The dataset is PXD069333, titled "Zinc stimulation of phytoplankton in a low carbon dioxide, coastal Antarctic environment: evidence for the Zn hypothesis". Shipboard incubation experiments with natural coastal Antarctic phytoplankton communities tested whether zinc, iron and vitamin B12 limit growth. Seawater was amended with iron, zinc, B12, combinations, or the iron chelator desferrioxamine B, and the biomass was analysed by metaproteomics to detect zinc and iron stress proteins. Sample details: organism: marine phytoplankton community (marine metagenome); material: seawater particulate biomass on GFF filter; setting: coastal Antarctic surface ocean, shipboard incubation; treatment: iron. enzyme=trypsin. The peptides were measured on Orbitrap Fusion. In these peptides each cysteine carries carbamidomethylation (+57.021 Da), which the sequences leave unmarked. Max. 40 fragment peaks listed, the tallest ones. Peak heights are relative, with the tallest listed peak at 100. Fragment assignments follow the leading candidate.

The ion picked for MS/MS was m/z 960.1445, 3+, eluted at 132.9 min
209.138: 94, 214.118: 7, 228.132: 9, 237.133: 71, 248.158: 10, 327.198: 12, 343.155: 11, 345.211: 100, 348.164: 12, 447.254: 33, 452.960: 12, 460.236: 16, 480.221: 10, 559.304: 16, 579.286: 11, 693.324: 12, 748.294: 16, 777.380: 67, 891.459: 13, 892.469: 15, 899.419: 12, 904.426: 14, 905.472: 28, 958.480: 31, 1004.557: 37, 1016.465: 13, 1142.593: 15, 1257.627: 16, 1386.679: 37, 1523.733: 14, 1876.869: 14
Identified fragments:
- y3, 345.211
- a2, 209.138
- b2, 237.133
- b9, 1004.557
- y13, 1386.679
- y9, 958.480
- b8, 905.472
- y5, 559.304
- y4, 460.236
- y11, 1142.593
- b16++, 904.426
- y14, 1523.733
- b6, 693.324
- b3-H2O, 348.164
- y3-H2O, 327.198
- b5, 579.286
- y2, 248.158
- b4, 480.221
- internal-VQ, 228.132
- internal-NV, 214.118
Top candidate: HVENVNVLVSTYHDEALGDVQVDPTK (confidence 99%)
Modified residues: none
Monoisotopic mass: 2877.4145 Da
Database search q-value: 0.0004
Precursor neutral mass: 2877.412 Da
Order not shown by the fragments: H1-V2, E3-N4, V7-L8, S10-Y12, D14-E15, G18-Q21, T25-K26